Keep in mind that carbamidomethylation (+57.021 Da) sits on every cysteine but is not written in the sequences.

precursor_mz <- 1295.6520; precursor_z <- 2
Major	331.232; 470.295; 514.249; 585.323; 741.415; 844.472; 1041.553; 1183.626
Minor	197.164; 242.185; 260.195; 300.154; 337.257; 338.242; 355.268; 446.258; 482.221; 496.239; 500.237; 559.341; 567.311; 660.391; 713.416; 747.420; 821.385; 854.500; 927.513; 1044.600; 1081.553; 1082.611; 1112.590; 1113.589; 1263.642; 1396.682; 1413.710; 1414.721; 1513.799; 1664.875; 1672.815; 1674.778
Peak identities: {"y2 +IK": 260.195, "y3 +A": 331.232, "y4 +D": 446.258, "y5 +L": 559.341, "y6 +T": 660.391, "y7 +S": 747.420, "y8 +P": 844.472, "b2 +KL": 242.185, "b3 +I": 355.268, "b4 +D": 470.295, "b5 +N[+0.9840]": 585.323, "b7 +GV": 741.415, "b8 +L": 854.500, "b10 +CV": 1113.589, "b13 +TEA": 1414.721, "y9-CH4SO": 927.513, "y10-CH4SO": 1041.553, "y11-CH4SO": 1112.590, "y12-CH4SO": 1183.626, "y14-CH4SO": 1413.710, "y16-CH4SO": 1672.815, "b3-H2O": 337.257, "b3-NH3": 338.242, "b5-H2O": 567.311, "a7": 713.416, "int(LDA)": 300.154, "int(PSTLD)": 514.249}
ID: KLIDN[+0.9840]GVLCVTEAANM[+15.9949]PSTLDAIK, 98%
Mods: deamidation on N5 and oxidation on M16; Mass error: -5.2 ppm; Backbone bonds with an ion: 15 of 23; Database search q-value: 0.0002; From protein: Glutamate dehydrogenase (Fjoh_0708, A5FM33); Location: 333-356; Order not shown by the fragments: K1-L2, G6-V7, C9-V10, T11-A13, A14-M16, I23-K24

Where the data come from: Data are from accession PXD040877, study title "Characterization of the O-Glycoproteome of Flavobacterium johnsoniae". Derived from Flavobacterium johnsoniae UW101. The digest was prepared with trypsin. Measurements were performed with Orbitrap Fusion Lumos as the instrument.